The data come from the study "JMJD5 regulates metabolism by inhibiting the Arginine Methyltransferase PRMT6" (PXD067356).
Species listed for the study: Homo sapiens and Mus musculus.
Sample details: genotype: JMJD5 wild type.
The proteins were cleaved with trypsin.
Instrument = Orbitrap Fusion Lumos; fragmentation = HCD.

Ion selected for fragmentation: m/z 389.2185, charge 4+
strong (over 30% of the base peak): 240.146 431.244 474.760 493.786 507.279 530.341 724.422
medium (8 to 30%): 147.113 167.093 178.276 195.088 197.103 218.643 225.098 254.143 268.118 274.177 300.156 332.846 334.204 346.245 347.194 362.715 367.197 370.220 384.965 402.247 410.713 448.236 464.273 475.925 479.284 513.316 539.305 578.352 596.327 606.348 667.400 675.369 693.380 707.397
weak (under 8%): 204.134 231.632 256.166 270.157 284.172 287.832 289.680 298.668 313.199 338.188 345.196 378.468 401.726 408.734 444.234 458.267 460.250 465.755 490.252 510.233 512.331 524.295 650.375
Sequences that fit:
1. (+43.01)-LRGHVSHGHGRIGK (0.85)
2. something else (0.15)
PTMs: carbamylation on the N-terminus
Formula: C65H108N28O17
Explained intensity: 58%
Cleavages seen: 10 of 13
Fragment matches: {"y1": 147.113, "int(GH-CO)": 167.093, "int(GH)": 195.088, "int(SH-CO)": 197.103, "y2": 204.134, "int(SH)": 225.098, "b4++": 254.143, "y8+++": 287.832, "b2": 313.199, "y6++": 334.204, "b6-H2O++": 338.188, "b6++": 347.194, "y7++": 362.715, "b3": 370.220, "p-NH3++++": 384.965, "y8++": 431.244, "b8++": 444.234, "int(HGRI)": 464.273, "y9-H2O++": 465.755, "y9++": 474.760, "a4": 479.284, "b4-NH3": 490.252, "b4": 507.279, "y5-NH3": 513.316, "y10++": 524.295, "y5": 530.341, "a5": 578.352, "b5": 606.348, "y6-NH3": 650.375, "y6": 667.400, "b6-H2O": 675.369, "b6": 693.380, "y7-NH3": 707.397, "y7": 724.422}